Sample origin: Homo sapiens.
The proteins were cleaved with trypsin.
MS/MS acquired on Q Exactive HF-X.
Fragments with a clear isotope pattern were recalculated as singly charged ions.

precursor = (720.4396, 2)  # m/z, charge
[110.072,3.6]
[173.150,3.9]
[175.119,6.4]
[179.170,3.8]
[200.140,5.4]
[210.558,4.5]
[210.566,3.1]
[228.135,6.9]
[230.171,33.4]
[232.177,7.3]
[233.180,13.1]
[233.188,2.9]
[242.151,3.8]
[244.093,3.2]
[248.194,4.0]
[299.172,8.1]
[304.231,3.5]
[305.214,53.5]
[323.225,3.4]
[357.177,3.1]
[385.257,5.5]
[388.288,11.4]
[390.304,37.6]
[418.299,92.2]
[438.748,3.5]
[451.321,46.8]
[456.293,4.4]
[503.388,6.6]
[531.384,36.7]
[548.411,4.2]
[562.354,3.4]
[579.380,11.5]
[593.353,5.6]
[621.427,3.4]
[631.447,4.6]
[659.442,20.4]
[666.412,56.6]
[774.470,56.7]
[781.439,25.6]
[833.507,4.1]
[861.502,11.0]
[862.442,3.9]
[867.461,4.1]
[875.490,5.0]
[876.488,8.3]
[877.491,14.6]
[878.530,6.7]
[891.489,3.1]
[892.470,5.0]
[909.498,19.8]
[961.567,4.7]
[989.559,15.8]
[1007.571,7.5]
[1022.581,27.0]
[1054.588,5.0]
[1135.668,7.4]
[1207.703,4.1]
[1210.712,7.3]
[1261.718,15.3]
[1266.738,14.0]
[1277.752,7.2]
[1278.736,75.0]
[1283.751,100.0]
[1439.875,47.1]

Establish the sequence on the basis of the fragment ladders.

Precursor m/z = 720.4396, charge = 2+, neutral mass = 1438.865 Da.

We read the y series from the C-terminus, starting from water plus a proton (19.018):
y1 451.321: +432.303 = K(+304.21)
y2 579.380: +128.059 = Q
y3 666.412: +87.032 = S
y4 781.439: +115.027 = D
y5 909.498: +128.059 = Q
y6 1022.581: +113.083 = L/I
Last y -> MH+ (whole peptide): 417.29 = L/I with the terminal +304.21

b series, N-terminal residue first, counted from a proton (1.007):
b1 418.299: +417.292 = L/I with the terminal +304.21
b2 531.384: +113.085 = L/I
b3 659.442: +128.058 = Q
b4 774.470: +115.028 = D
b5 861.502: +87.032 = S
b6 989.559: +128.057 = Q
Between the last b ion and the whole peptide (MH+ - H2O): 432.30 = K(+304.21)

For the matched peptide, (+304.21)-LLQDSQK(+304.21), the calculated mass is 1438.864 Da. The ladders do not distinguish L from I.

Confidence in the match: 0.99
Matched peaks: 242.151: LQ internal; 244.093: QD internal; 305.214: tag ion; 357.177: LQD internal; 390.304: a1; 418.299: b1; 451.321: y1; 503.388: a2; 531.384: b2; 562.354: y2-NH3; 579.380: y2; 631.447: a3; 659.442: b3; 666.412: y3; 774.470: b4; 781.439: y4; 833.507: a5; 861.502: b5; 891.489: y5-H2O; 892.470: y5-NH3; 909.498: y5; 961.567: a6; 989.559: b6; 1022.581: y6; 1439.875: parent